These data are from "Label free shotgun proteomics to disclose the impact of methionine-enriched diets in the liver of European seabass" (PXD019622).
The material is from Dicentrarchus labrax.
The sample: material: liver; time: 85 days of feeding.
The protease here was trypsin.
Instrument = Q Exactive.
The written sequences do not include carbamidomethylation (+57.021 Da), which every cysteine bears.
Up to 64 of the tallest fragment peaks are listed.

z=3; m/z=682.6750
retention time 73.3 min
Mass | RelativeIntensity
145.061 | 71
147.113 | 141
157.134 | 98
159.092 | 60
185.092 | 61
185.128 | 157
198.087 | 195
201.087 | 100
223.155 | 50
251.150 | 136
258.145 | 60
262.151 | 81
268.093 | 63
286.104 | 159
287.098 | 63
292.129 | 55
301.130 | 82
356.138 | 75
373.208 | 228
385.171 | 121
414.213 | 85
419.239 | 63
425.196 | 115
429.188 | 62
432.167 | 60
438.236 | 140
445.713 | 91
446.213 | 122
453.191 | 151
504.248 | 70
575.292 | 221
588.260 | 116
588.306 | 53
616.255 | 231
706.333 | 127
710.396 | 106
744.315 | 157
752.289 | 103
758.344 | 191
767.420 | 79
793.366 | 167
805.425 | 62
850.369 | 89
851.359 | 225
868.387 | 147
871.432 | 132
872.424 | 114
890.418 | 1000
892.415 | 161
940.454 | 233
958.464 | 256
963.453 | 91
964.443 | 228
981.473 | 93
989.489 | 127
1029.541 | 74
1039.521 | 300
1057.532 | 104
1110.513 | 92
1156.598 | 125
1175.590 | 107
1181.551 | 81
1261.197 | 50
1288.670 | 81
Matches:
1) GSAEYLHLSVVPSMHYQK - 99%
Molecular formula: C92H140N24O27S
Calculated monoisotopic mass: 2045.0040 Da
Bond coverage: 11 of 17
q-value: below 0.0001
Species: Dicentrarchus labrax
Observed mass: 2045.003 Da
Stretches of unproven order: G1-S2, A3-H7, Y16-Q17
Peak labels:
mz,ion
145.06,b2
147.11,y1
185.09,int(PS)
198.09,b3-H2O
201.09,int(AE)
223.16,int(LH-CO)
251.15,int(LH)
258.15,y2-NH3
292.13,int(YQ)
301.13,int(HY)
356.14,int(SMH)
414.21,int(YLH)
429.19,int(HYQ)
432.17,int(MHY)
438.24,y3
445.71,y7^2
453.19,int(PSMH)
575.29,y4
616.26,int(PSMHY)
706.33,y5
744.32,int(PSMHYQ)
758.34,b7
793.37,y6
871.43,b8
890.42,y7
940.45,b9-H2O
958.46,b9
989.49,y8
1029.54,a10
1039.52,b10-H2O
1057.53,b10
1156.60,b11
1175.59,y10
1288.67,y11